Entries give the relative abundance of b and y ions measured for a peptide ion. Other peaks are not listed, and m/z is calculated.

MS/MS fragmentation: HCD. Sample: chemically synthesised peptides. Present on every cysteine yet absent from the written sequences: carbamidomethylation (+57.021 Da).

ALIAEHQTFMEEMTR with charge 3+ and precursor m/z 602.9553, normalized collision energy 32
175.119 37 y1
185.128 100 b2
276.167 23 y2
298.213 10 b3
369.250 4 b4
398.670 5 y6++
407.207 25 y3
472.204 2 y7++
498.292 1 b5
506.267 1 b9++
536.250 40 y4
586.757 1 y9++
635.351 4 b6
636.308 3 b11++
655.287 63 y10++
665.292 79 y5
719.808 8 y11++
755.327 35 y12++
763.410 4 b7
796.333 46 y6
811.869 94 y13++
864.457 17 b8
868.411 11 y14++
943.401 30 y7
1011.526 11 b9
1044.449 48 y8
1142.566 1 b10
1172.507 27 y9
1271.609 1 b11
1309.566 4 y10
1438.609 2 y11

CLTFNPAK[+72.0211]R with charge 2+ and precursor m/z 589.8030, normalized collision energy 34
175.119 18 y1
272.166 1 y4++
329.188 1 y5++
375.235 4 y2
446.272 3 y3
543.325 69 y4
657.368 41 y5
804.436 43 y6
905.484 100 y7
1018.568 5 y8

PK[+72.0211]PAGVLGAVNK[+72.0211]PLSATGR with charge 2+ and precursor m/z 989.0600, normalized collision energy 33
175.119 5 y1
232.140 2 y2
298.176 50 b2
333.188 3 y3
404.225 2 y4
466.266 6 b4
491.257 3 y5
523.287 2 b5
622.356 7 b6
701.394 21 y7
840.476 15 y17++
901.510 7 y8
940.534 5 y18++
1015.553 19 y9
1114.621 16 y10
1185.659 13 y11
1242.680 42 y12
1355.764 38 y13
1454.833 5 y14
1511.854 16 y15
1582.891 7 y16
1679.944 100 y17

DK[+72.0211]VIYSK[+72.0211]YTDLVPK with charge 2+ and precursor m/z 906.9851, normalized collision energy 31
147.113 18 y1
244.166 54 y2
316.150 100 b2
343.234 10 y3
415.219 84 b3
456.318 5 y4
518.290 1 y8++
528.303 15 b4
571.345 6 y5
643.337 1 y10++
672.393 7 y6
679.330 3 b10++
691.366 3 b5
778.398 3 b6
785.406 1 b12++
835.456 6 y7
978.514 3 b7
1035.572 5 y8
1122.604 9 y9
1242.625 1 b9
1285.667 16 y10
1357.652 1 b10
1398.751 6 y11
1497.820 2 y12
1569.805 1 b12

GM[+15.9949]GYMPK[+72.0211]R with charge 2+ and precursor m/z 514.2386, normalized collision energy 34
175.119 30 y1
205.064 17 b2
262.086 10 b3
302.168 1 y4++
375.235 3 y2
425.149 1 b4
472.288 74 y3
603.328 43 y4
766.392 15 y5
823.413 100 y6

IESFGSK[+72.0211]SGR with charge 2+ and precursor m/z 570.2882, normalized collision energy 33
175.119 5 y1
232.140 3 y2
243.134 30 b2
303.664 1 y5++
319.172 8 y3
330.166 7 b3
332.175 1 y6++
405.709 4 y7++
519.289 6 y4
606.321 12 y5
621.288 1 b6
663.342 53 y6
810.410 22 y7
821.404 2 b7
897.442 100 y8
1026.485 26 y9

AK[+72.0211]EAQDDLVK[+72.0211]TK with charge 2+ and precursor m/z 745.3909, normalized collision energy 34
147.113 13 y1
248.160 24 y2
272.160 100 b2
358.167 10 b6++
401.203 55 b3
448.277 81 y3
472.240 8 b4
547.345 25 y4
600.299 2 b5
660.429 16 y5
709.872 3 y11++
775.456 17 y6
890.483 35 y7
1018.542 28 y8
1042.505 2 b9
1089.579 65 y9
1218.621 81 y10

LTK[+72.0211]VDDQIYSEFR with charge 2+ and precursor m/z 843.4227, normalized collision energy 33
175.119 8 y1
215.139 5 b2
322.187 19 y2
415.255 14 b3
451.230 5 y3
514.324 3 b4
538.262 19 y4
629.350 1 b5
701.325 36 y5
736.357 1 y11++
744.377 1 b6
756.367 1 b12++
814.409 19 y6
872.436 1 b7
942.468 28 y7
985.520 1 b8
1057.495 32 y8
1172.522 100 y9
1271.590 73 y10
1471.706 18 y11
1572.754 2 y12

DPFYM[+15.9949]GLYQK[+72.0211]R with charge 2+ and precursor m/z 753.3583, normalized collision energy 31
175.119 61 y1
213.087 51 b2
360.155 59 b3
375.235 14 y2
418.735 2 y6++
503.294 20 y3
523.219 10 b4
573.784 2 y8++
666.357 41 y4
670.254 10 b5
695.845 7 y10++
727.276 3 b6
779.441 6 y5
836.462 100 y6
840.360 3 b7
983.498 39 y7
1146.561 25 y8
1293.630 10 y9
1390.682 1 y10

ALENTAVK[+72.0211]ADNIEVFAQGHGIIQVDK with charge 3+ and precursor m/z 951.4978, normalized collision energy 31
147.113 25 y1
185.128 100 b2
262.140 43 y2
314.171 32 b3
361.208 46 y3
428.214 23 b4
455.261 14 y8++
489.267 54 y4
529.262 30 b5
547.801 2 y10++
600.299 28 b6
602.351 37 y5
656.841 8 b12++
656.854 8 y12++
699.367 9 b7
706.388 10 y13++
715.435 5 y6
770.896 17 b14++
770.910 17 y14++
772.456 47 y7
844.430 4 b15++
879.949 1 b16++
884.473 24 y16++
899.483 5 b8
909.515 25 y8
941.987 23 y17++
966.537 50 y9
970.520 2 b9
972.489 3 b18++
977.505 51 y18++
1041.019 2 b19++
1077.563 76 y19++
1085.547 4 b10
1094.595 18 y10
1127.097 28 y20++
1162.616 24 y21++
1165.632 45 y11
1182.613 2 b22++
1199.590 1 b11
1213.140 12 y22++
1246.643 2 b23++
1270.161 5 y23++
1312.674 56 b12
1312.701 56 y12
1334.682 1 y24++
1411.769 28 y13
1540.785 25 b14
1540.812 25 y14
1653.896 1 y15
1687.854 1 b15
1767.939 3 y16
1882.966 5 y17
1954.003 3 y18

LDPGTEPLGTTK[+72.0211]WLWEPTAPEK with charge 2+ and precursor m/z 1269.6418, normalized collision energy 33
147.113 13 y1
373.208 95 y3
444.245 25 y4
545.293 8 y5
613.283 14 b6
642.346 100 y6
771.388 27 y7
957.468 29 y8
963.504 7 y16++
1070.552 17 y9
1155.586 15 y20++
1256.631 17 y10
1456.747 7 y11
1715.864 15 y14
1926.001 11 y16

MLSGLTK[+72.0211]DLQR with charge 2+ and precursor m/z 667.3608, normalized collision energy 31
175.119 35 y1
245.132 41 b2
303.178 6 y2
332.164 10 b3
366.206 5 y5++
389.185 5 b4
416.262 10 y3
416.730 6 y6++
473.272 6 y7++
531.289 16 y4
545.299 2 y9++
601.841 3 y10++
603.317 1 b6
731.405 19 y5
832.452 74 y6
918.460 1 b8
945.536 13 y7
1002.558 31 y8
1089.590 100 y9
1202.674 6 y10